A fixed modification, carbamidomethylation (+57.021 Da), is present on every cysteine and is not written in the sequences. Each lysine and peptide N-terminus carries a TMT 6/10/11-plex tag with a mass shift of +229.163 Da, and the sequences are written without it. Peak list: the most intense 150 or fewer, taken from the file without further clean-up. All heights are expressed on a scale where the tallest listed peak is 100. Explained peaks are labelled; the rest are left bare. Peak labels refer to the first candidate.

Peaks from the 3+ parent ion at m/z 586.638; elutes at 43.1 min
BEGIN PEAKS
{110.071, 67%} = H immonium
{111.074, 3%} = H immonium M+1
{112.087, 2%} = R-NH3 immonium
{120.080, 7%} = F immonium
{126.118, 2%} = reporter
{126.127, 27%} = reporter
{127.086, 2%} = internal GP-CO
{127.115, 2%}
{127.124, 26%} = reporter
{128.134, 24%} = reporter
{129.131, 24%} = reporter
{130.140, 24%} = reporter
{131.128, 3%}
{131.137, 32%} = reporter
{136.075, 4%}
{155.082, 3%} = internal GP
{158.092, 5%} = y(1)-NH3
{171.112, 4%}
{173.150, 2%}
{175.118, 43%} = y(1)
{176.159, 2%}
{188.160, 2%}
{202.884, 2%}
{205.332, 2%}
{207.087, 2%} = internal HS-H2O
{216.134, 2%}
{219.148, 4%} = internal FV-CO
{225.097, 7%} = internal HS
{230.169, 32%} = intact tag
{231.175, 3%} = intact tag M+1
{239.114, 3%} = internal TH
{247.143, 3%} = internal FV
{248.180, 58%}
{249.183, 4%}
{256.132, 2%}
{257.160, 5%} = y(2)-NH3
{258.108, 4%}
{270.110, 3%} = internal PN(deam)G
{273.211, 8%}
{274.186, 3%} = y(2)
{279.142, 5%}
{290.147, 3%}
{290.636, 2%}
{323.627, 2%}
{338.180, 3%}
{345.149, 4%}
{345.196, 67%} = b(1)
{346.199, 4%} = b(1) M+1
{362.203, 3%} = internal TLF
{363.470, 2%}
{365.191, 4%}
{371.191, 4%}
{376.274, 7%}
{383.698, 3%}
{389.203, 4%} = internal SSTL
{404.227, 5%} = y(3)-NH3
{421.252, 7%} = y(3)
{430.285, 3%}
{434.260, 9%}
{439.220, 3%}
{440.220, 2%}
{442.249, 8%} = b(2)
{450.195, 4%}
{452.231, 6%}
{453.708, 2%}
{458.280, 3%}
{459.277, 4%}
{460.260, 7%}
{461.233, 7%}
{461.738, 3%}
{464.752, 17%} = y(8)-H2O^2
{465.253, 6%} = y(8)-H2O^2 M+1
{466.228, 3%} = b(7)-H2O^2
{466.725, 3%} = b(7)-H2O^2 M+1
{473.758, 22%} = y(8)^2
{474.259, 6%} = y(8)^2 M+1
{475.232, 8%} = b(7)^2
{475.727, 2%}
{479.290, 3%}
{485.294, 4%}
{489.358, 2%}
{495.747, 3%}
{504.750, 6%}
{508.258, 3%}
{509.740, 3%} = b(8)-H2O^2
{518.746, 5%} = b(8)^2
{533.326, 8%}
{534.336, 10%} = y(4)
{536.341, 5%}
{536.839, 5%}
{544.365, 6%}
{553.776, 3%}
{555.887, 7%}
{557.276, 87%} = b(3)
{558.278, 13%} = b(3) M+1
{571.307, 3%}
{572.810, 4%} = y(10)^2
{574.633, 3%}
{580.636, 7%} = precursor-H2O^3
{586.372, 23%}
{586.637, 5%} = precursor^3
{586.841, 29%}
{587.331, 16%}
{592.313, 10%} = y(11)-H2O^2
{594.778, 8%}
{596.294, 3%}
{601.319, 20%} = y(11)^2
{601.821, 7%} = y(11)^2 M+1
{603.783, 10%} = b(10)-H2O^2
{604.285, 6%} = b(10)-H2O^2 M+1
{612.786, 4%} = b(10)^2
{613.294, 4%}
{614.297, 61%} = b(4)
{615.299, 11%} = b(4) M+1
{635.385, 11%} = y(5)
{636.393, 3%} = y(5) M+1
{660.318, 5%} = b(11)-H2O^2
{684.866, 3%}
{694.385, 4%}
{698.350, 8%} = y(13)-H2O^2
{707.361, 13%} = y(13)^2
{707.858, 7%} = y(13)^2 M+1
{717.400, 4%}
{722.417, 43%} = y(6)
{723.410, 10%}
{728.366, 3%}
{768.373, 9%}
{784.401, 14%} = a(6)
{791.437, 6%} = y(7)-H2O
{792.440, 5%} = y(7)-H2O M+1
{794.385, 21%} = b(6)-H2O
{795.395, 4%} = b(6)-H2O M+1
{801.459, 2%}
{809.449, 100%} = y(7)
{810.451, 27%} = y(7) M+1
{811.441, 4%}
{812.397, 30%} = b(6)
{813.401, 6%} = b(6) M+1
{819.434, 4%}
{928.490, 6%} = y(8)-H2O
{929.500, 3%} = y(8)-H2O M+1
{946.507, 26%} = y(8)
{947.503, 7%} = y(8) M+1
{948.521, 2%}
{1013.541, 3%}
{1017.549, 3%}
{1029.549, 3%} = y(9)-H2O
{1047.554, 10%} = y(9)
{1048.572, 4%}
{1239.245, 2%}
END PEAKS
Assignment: DPN(deam)GPTHSSTLFVR
Est. probability: 99%
Runners-up: none close
Modifications: deamidation on N3
Elemental formula: C74[13C]4H121N20[15N]O25
Monoisotopic mass: 1756.8947 Da
Explained intensity: 74%
Bond coverage: 13 of 13
Precursor neutral mass: 1756.892 Da
Order taken from the database: none

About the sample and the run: The study covers Homo sapiens and Mus musculus. Recorded for this sample: method: TMT isobaric labelling, high pH reversed-phase fractionation, nanoLC-MS/MS DDA; fraction: fraction 7. For digestion, trypsin was used. Precursor fragmentation: HCD.